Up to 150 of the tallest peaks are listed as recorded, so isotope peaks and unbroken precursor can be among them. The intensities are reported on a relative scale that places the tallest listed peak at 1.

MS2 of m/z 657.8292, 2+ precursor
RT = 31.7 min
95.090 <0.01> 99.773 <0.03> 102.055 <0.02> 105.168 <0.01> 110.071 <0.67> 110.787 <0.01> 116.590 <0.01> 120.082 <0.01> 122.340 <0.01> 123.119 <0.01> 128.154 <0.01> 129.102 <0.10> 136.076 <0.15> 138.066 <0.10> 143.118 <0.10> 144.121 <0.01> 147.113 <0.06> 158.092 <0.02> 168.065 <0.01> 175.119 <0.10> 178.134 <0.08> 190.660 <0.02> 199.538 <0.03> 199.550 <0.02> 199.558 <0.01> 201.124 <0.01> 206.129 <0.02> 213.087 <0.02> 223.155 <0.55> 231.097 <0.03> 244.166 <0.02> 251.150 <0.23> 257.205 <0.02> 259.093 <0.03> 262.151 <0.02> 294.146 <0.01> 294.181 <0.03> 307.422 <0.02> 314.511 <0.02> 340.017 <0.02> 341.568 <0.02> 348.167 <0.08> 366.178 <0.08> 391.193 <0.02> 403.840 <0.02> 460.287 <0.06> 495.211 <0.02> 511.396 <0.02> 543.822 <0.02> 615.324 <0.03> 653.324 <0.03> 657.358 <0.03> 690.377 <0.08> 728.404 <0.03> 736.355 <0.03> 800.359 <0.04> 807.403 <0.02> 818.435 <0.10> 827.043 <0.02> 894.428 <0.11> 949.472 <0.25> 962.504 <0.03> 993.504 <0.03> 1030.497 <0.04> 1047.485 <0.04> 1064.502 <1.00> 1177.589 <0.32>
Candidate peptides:
1. HIDMQTEAITR: 99%
PTMs: none | Chemical formula: C54H91N17O19S | Calculated mass: 1313.6398 Da | Mass error: +3.1 ppm | Bond coverage: 7 of 10 | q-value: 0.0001
Annotated peaks: {"175.119": "y1", "460.287": "y4", "690.377": "y6", "818.435": "y7", "949.472": "y8", "1064.502": "y9", "1177.589": "y10", "251.150": "b2", "366.178": "b3", "158.092": "y1-17", "1047.485": "y9-17", "348.167": "b3-18", "223.155": "a2", "213.087": "internal TE-18", "231.097": "internal TE", "102.055": "immonium E", "110.071": "immonium H"}

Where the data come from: Source species: Schistosoma mansoni. Sample conditions: material: esophageal fragment; time: adult, 45 days after mouse infection. Proteolysis: trypsin.